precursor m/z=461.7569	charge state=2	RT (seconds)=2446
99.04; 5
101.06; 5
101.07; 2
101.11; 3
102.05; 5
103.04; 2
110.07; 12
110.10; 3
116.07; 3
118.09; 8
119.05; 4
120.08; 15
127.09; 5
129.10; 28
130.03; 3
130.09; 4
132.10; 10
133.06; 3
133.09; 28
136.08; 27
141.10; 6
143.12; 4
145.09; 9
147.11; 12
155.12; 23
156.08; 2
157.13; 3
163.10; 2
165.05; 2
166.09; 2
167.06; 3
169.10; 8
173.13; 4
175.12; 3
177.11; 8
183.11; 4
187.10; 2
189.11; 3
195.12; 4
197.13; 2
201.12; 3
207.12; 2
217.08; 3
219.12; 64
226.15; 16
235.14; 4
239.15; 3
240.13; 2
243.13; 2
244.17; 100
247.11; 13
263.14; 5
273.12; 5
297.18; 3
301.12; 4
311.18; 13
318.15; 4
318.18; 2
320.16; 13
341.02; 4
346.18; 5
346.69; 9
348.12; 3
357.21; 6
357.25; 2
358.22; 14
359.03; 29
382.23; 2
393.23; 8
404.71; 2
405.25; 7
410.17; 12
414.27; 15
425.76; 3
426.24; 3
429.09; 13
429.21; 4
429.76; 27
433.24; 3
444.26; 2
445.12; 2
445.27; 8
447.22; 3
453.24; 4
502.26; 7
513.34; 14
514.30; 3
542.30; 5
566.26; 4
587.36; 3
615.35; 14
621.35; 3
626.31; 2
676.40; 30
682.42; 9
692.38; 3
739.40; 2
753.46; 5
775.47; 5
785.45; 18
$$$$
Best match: M[Oxidation]VYVGIPK
Estimated confidence: 0.99
Mods: oxidation on M1 | Intensity explained: 49% | Bonds covered: 7 of 7 | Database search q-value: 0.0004 | Source protein: Lysine-specific demethylase 3A (KDM3A, Q9Y4C1) | Position in protein: 1130-1137
Peak labels:
147.11: y1
244.17: y2
357.25: y3
414.27: y4
513.34: y5
676.40: y6
775.47: y7
247.11: b2
410.17: b3
566.26: b5
129.10: y1-H2O
130.09: y1-NH3
226.15: y2-H2O
183.11: b2-CH4SO
346.18: b3-CH4SO
502.26: b5-CH4SO
615.35: b6-CH4SO
219.12: a2
429.76: precursor-CH4SO++
453.24: precursor-NH3++
320.16: internal-YVG
433.24: internal-YVGI
101.11: Imm-K
136.08: Imm-Y

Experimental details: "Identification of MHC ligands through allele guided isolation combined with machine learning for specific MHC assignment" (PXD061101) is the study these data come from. This one is from Homo sapiens. Sample conditions: strain: LP-1; material: cell line MHC class I immunopeptides; extract: 20% acetonitrile C18 elution. Enzyme: none (no digestion step). Precursors were fragmented using HCD; instrument: Q Exactive.